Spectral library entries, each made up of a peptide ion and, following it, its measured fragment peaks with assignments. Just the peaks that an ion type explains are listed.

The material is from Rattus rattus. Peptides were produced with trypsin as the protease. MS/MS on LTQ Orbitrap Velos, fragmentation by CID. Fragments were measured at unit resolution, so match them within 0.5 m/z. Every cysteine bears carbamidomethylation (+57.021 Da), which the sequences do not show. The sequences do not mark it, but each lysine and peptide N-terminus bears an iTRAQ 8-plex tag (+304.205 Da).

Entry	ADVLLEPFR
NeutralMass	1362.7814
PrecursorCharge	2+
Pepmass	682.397
 mass/charge          int          ion
--------------------------------------
       376.4           29          b1+
       402.3           16      y3-NH3+
       419.3           75          y3+
       420.3           15  y3+ isotope
       491.3           98          b2+
       492.3           12  b2+ isotope
       548.3           13          y4+
       562.4            5          a3+
       590.4           26          b3+
       591.3            6  b3+ isotope
       703.5           23          b4+
       704.5            6  b4+ isotope
       774.6           27          y6+
       775.5           10  y6+ isotope
       816.6           25          b5+
       817.6            7  b5+ isotope
       873.6          100          y7+
       874.6           42  y7+ isotope
       945.7           55          b6+
       946.6           20  b6+ isotope
       988.6           36          y8+
       989.6           18  y8+ isotope
END
Reliability: near certain, 99%

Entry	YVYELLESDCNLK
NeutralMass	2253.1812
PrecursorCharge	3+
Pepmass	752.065
 mass/charge          int          ion
--------------------------------------
       451.4          100          y1+
       452.5           16  y1+ isotope
       468.4           16          b1+
       543.4           22         b6++
       564.5           28          y2+
       565.5           10  y2+ isotope
       567.4           23          b2+
       651.6           19         b8++
       678.5           34          y3+
       679.6           11  y3+ isotope
       838.5           25          y4+
       839.6           13  y4+ isotope
       859.6           43          b4+
       860.7           16  b4+ isotope
       902.4           71        b12++
       953.6           23          y5+
       972.7           59          b5+
       973.6           25  b5+ isotope
      1040.6           29          y6+
      1041.6           11  y6+ isotope
      1085.7           38          b6+
      1086.8           21  b6+ isotope
      1169.6           12          y7+
      1214.7           30          b7+
      1215.8           17  b7+ isotope
END
Reliability: near certain, 99%

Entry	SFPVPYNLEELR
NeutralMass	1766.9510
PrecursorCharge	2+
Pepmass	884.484
 mass/charge          int          ion
--------------------------------------
       288.2            6          y2+
       392.3           17          b1+
       417.4            3          y3+
       511.3           12          a2+
       521.3           19      b2-H2O+
       539.3           20          b2+
       540.3            3  b2+ isotope
       636.4            4          b3+
       659.5            3          y5+
       707.5           11          a4+
       717.4            5      b4-H2O+
       735.5           26          b4+
       736.5            7  b4+ isotope
       773.5            6          y6+
       936.6            3          y7+
      1033.6           71          y8+
      1034.6           32  y8+ isotope
      1109.7            2          b7+
      1132.6            7          y9+
      1133.7            3  y9+ isotope
      1212.6            2     y10-NH3+
      1222.6            2          b8+
      1229.6          100         y10+
      1230.6           53 y10+ isotope
      1351.7            3          b9+
      1376.7           26         y11+
      1377.7           20 y11+ isotope
      1463.7           64     b10-NH3+
      1464.7           41 b10-NH3+ isotope
      1480.7            7         b10+
      1481.7            6 b10+ isotope
      1593.8            2         b11+
END
Reliability: near certain, 99%

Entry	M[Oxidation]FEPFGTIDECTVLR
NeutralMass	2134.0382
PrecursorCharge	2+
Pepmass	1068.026
 mass/charge          int          ion
--------------------------------------
       452.3           10          b1+
       599.4            6          b2+
       648.4           10          y5+
       728.4           22          b3+
       729.5            5  b3+ isotope
       759.4            6      y6-H2O+
       777.5           49          y6+
       778.5           13  y6+ isotope
       892.5            9          y7+
       893.6            3  y7+ isotope
      1005.6            5          y8+
      1006.6            3  y8+ isotope
      1163.6           15         y10+
      1164.7            8 y10+ isotope
      1358.7           15          b9+
      1359.7            7  b9+ isotope
      1407.7          100         y12+
      1408.7           60 y12+ isotope
      1518.7            8     y13-H2O+
      1536.7           12         y13+
      1537.8            9 y13+ isotope
      1683.8           30         y14+
      1684.8           24 y14+ isotope
END
Reliability: near certain, 99%